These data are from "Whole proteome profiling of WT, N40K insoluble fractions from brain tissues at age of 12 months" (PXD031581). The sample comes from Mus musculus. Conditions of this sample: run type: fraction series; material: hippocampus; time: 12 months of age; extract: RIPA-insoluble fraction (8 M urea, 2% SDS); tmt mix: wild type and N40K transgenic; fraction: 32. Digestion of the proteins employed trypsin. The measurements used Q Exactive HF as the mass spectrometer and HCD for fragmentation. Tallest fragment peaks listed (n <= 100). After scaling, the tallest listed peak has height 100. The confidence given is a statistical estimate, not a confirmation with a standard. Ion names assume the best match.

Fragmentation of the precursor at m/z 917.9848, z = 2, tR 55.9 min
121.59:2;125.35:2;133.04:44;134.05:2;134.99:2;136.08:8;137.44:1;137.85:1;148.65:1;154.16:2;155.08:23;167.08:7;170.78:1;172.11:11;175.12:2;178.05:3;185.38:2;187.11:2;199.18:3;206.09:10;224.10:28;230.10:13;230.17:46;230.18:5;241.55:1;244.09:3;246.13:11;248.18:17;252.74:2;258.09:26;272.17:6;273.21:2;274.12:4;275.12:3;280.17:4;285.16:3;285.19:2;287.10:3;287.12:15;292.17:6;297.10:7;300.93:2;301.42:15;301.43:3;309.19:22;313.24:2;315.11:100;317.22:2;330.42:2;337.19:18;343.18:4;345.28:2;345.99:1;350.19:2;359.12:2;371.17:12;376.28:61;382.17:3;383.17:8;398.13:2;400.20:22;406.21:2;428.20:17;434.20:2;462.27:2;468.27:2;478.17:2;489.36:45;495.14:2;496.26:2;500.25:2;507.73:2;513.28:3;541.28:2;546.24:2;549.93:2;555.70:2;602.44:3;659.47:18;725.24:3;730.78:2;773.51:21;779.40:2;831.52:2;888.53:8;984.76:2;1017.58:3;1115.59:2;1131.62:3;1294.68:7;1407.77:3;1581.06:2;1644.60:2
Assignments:
y_1	376.28
y_2	489.36
y_3	602.44
y_4	659.47
y_5	773.51
y_6	888.53
y_7	1017.58
y_8	1131.62
y_9	1294.68
y_10	1407.77
b_2	155.08
b_3	315.11
b_4	428.20
b_5	541.28
b_3-18	297.10
a_3	287.12
a_4	400.20
a_5	513.28
internal PC(+57.02)-28	230.10
internal NE	244.09
internal C(+57.02)I-28	246.13
internal PC(+57.02)	258.09
internal C(+57.02)I	274.12
internal NGI	285.16
internal DNG	287.10
internal NED	359.12
internal PC(+57.02)I	371.17
immonium C(cam)	133.04
immonium Y	136.08
intact tag	230.17
Top hit: GPC(+57.02)IIYNEDNGIIK(+229.16)
Certainty: 0.99
PTMs: carbamidomethylation on C3 and a TMT 6/10/11-plex tag on K14
Elemental formula: C78[13C]4H132N19[15N]O25S
Calculated mass: 1833.9498 Da
Mass error: +2.9 ppm
Explained intensity: 68%
Backbone bonds with an ion: 12 of 13
Protein's organism: Mus musculus
Precursor neutral mass: 1833.955 Da